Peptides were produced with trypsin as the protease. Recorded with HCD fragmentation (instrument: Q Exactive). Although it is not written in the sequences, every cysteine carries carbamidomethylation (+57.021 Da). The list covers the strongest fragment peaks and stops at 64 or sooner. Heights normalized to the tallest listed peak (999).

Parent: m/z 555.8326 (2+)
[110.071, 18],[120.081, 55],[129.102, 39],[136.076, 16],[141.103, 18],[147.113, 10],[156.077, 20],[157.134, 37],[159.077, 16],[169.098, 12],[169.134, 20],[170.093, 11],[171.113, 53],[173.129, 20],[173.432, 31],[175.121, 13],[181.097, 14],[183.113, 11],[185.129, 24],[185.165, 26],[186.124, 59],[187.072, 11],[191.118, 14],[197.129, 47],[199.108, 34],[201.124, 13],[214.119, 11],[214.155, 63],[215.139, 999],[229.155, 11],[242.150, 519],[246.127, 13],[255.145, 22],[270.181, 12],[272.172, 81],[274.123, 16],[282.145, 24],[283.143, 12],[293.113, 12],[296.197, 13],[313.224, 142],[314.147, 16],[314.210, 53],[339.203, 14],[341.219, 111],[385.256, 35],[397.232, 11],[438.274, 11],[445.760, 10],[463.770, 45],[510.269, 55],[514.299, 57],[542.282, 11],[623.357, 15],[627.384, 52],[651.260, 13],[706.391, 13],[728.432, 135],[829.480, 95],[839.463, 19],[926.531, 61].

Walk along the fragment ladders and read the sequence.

A neutral mass of 1109.651 Da follows from the precursor at m/z 555.8326 with charge 2+.

The y ions, taken from the C-terminus, build up from water plus a proton (19.018):
y1 175.121: +156.103 = R
y2 272.172: +97.051 = P
y3 385.256: +113.084 = L/I
y4 514.299: +129.043 = E
y5 627.384: +113.085 = L/I
y6 728.432: +101.048 = T
y7 829.480: +101.048 = T
y8 926.531: +97.051 = P
Whole peptide (MH+) minus the last y ion: 184.13 = a mass that would fit A + L/I

These steps get as far as <gap 184.13>PTTLELPR, leaving the gaps open. L stands for leucine or isoleucine, which have the same mass.

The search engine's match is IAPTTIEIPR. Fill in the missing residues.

Gap 184.13 -> IA (184.121)
Total: 1109.644 Da calculated, 1109.651 Da from the precursor.

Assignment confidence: 99%
Fragment matches: {"175.12": "y1", "272.17": "y2", "385.26": "y3", "514.30": "y4", "627.38": "y5", "728.43": "y6", "829.48": "y7", "926.53": "y8", "463.77": "y8++", "185.13": "b2", "255.15": "y2-NH3", "157.13": "a2"}